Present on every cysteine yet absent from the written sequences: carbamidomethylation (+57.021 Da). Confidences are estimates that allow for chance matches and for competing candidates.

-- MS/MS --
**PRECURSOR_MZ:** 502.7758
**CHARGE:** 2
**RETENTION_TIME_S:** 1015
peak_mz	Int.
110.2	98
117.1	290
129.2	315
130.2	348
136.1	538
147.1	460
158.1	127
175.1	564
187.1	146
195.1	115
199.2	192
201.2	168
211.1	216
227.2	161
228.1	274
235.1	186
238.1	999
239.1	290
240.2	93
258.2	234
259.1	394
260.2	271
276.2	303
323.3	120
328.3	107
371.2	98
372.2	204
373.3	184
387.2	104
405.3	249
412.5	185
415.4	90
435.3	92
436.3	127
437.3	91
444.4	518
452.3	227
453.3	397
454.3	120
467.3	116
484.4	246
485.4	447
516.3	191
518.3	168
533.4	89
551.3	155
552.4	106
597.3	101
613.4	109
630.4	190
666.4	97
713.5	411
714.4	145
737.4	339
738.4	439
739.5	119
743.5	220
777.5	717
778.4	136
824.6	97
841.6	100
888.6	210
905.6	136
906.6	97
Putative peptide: VQM(+15.99)QELIK
Conf.: very high
Runners-up: -
Modifications: oxidation on M3 | Elemental formula: C43H77N11O14S | Precursor error: -0.2 ppm | Intensity explained: 20% | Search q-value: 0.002 | From protein: 3-isopropylmalate dehydratase large subunit (leuC, P56934) | Position in protein: 81-88 | Neutral mass: 1003.537 Da
Assignments: y6 at 777.5; y1 at 147.1; y7++ at 453.3; y1-H2O at 129.2; b2 at 228.1; b2-NH3 at 211.1; y5 at 630.4; y7 at 905.6; y6 iso1 at 778.4; y7 iso1 at 906.6

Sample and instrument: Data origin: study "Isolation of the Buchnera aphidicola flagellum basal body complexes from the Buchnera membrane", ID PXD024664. The sample was sourced from Buchnera aphidicola str. APS (Acyrthosiphon pisum). Buchnera cells isolated from pea aphids, lysed (lysozyme, EDTA, Triton, DNase), pH 10, 5000g spins, 30,000g pellet in TET buffer; SDS-PAGE bands excised; C18 nanoLC-MS/MS on Orbitrap Fusion, HCD; SEQUEST/Proteome Discoverer. Sample conditions: strain: APS (symbiont of Acyrthosiphon pisum); material: Buchnera cells isolated from pea aphids; host: Acyrthosiphon pisum line LSR1, 4th instar. The protease here was trypsin. What were the spectra measured on? Orbitrap Fusion. Fragment tolerance: 0.5 m/z.